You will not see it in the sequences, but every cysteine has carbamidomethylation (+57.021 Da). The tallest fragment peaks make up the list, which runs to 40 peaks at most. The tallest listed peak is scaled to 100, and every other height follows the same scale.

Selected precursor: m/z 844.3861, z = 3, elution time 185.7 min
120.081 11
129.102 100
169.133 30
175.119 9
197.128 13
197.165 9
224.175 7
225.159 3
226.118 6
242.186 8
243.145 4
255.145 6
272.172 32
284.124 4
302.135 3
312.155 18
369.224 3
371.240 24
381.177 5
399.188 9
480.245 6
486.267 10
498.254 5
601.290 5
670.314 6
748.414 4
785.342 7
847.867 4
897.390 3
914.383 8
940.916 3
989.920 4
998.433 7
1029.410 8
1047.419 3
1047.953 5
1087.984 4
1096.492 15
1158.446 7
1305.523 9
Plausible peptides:
1. KLPVDSVFNKFEDEDS[+79.9663]DDVPR [high, 99%]
Formula: C107H164N27O42P
Precursor error: +3.9 ppm
Matched intensity: 65%
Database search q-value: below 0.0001
Protein match: RNA-binding protein 25 (RBM25, P49756)
Residues whose order the peaks leave open: K1-L2, P3-V4, D5-S16
What each peak is: 175.119 (y1 +R); 272.172 (y2 +P); 371.240 (y3 +V); 486.267 (y4 +D); 601.290 (y5 +D); 1047.419 (y17++); 242.186 (b2 +KL); 255.145 (y2-NH3); 670.314 (y6-H3PO4); 785.342 (y7-H3PO4); 914.383 (y8-H3PO4); 1029.410 (y9-H3PO4); 1158.446 (y10-H3PO4); 1305.523 (y11-H3PO4); 847.867 (y14-H3PO4++); 940.916 (y16-H3PO4++); 998.433 (y17-H3PO4++); 1096.492 (y19-H3PO4++); 224.175 (b2-H2O); 225.159 (b2-NH3); 169.133 (internal PV-CO); 197.128 (internal PV); 243.145 (internal NK); 284.124 (internal VDS-H2O); 302.135 (internal VDS); 312.155 (internal PVD); 399.188 (internal PVDS); 498.254 (internal PVDSV); 120.081 (immonium F)

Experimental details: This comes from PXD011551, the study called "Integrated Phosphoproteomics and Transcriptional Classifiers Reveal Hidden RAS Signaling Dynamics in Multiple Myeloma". Source organism: Homo sapiens. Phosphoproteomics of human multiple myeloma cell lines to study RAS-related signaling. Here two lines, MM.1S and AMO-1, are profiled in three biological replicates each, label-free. The sample: health: multiple myeloma; strain: AMO-1; extract: phosphopeptide enrichment (Fe3+-IMAC). Protease for the digest: trypsin. Acquisition: HCD on Q Exactive Plus.